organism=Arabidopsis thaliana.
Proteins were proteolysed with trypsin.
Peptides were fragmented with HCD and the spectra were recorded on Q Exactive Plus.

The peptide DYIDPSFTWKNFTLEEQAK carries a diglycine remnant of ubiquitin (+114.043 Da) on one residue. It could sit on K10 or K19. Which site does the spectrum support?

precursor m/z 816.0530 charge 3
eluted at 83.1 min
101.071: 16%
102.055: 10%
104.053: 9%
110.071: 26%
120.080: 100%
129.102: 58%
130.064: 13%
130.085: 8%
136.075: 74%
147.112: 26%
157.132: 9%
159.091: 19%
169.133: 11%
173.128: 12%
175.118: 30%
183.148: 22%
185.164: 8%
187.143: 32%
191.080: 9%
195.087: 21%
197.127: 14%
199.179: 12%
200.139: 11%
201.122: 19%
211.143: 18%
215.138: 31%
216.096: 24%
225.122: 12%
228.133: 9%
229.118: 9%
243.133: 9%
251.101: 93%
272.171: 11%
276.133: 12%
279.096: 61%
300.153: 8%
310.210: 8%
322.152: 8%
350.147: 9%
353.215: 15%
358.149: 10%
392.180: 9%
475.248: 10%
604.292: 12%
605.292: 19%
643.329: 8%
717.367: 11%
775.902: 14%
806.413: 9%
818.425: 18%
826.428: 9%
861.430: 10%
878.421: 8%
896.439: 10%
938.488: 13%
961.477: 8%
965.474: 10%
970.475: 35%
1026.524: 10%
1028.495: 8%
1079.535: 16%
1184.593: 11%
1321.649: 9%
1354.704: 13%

The position is K10, as in DYIDPSFTWK[+114.0429]NFTLEEQAK. y1 at 147.112, y5 at 604.292 and y7 at 818.425 can be matched with the modification on K10, but not with it on K19.

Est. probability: 90%
Peak labels:
  147.112 y1
  475.248 y4
  604.292 y5
  717.367 y6
  818.425 y7
  965.474 y8
  1079.535 y9
  1321.649 y10
  878.421 y13^2
  970.475 y15^2
  279.096 b2
  392.180 b3
  129.102 y1-H2O
  130.085 y1-NH3
  200.139 y2-H2O
  201.122 y2-NH3
  229.118 y4-H2O^2
  961.477 y15-H2O^2
  251.101 a2
  187.143 int(TL-CO)
  197.127 int(TL-H2O)
  215.138 int(TL)
  225.122 int(LE-H2O)
  243.133 int(LE)
  101.071 imm(Q)
  102.055 imm(E)
  120.080 imm(F)
  136.075 imm(Y)
  159.091 imm(W)